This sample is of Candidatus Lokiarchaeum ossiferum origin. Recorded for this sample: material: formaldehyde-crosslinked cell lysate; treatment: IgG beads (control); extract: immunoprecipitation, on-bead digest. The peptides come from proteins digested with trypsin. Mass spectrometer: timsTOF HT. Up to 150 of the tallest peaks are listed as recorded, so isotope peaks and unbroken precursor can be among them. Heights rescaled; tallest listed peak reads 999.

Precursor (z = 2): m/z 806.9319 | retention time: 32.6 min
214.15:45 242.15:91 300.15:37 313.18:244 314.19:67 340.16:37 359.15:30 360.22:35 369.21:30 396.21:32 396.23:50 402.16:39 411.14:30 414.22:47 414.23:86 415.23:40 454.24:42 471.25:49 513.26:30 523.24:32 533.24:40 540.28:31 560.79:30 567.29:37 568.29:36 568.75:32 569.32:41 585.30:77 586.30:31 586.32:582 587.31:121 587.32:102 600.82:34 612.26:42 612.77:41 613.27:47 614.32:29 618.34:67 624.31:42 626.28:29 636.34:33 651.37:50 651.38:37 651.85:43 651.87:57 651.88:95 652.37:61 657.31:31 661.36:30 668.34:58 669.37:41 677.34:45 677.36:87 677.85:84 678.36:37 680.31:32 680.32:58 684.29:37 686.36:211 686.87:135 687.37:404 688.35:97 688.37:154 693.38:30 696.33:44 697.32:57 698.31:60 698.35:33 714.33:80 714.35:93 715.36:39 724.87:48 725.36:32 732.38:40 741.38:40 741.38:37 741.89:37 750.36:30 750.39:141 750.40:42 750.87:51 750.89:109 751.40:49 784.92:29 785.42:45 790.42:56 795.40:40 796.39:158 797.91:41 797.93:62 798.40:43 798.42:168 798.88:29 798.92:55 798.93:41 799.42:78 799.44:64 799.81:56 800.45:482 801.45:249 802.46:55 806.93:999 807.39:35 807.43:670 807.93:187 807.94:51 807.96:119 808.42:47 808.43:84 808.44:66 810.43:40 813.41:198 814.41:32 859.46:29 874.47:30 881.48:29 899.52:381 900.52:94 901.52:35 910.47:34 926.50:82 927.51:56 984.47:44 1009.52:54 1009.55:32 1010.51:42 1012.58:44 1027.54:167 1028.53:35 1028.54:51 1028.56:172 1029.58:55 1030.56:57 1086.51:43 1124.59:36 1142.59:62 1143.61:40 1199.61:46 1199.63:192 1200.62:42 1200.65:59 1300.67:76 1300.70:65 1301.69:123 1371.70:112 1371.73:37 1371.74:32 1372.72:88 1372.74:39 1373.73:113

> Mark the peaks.
242.15 b2
313.18 b3
314.19 b3 iso1
360.22 y4
396.23 b4-H2O
402.16 internal TGNE
414.23 b4
471.25 b5
567.29 b6-H2O
585.30 b6
586.30 b6 iso1
586.32 y6
587.32 y6 iso1
677.36 y14-H2O^2+
677.85 y14-H2O^2+ iso1
678.36 y14-H2O^2+ iso2
686.36 y14^2+
686.87 y14^2+ iso1
687.37 y7
688.37 y7 iso1
696.33 b7-H2O
697.32 b7-NH3
714.35 b7
741.38 y15-H2O^2+
741.89 y15-H2O^2+ iso1
750.39 y15^2+
750.89 y15^2+ iso1
751.40 y15^2+ iso2
795.40 b8-H2O
796.39 b8-NH3
797.93 precursor-H2O^2+
798.42 precursor-NH3^2+
798.92 precursor-NH3^2+ iso1
798.93 precursor-NH3^2+ iso1
799.42 precursor-NH3^2+ iso2
799.44 precursor-NH3^2+ iso2
800.45 y8
801.45 y8 iso1
802.46 y8 iso2
806.93 precursor^2+
807.43 precursor^2+ iso1
813.41 b8
899.52 y9
900.52 y9 iso1
926.50 b9
1009.52 b10-H2O
1010.51 b10-NH3
1027.54 b10
1028.54 b10 iso1
1028.56 y10
1124.59 b11
1142.59 y11
1199.63 y12
1300.67 y13
1371.70 y14

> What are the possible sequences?
IQATGNEVLTPEAAAK (secure)

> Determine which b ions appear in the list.
b2, b3, b4, b5, b6, b7, b8, b9, b10 and b11.

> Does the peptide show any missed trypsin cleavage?
No missed cleavages.

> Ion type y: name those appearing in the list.
y4, y6, y7, y8, y9, y10, y11, y12, y13, y14 and y15.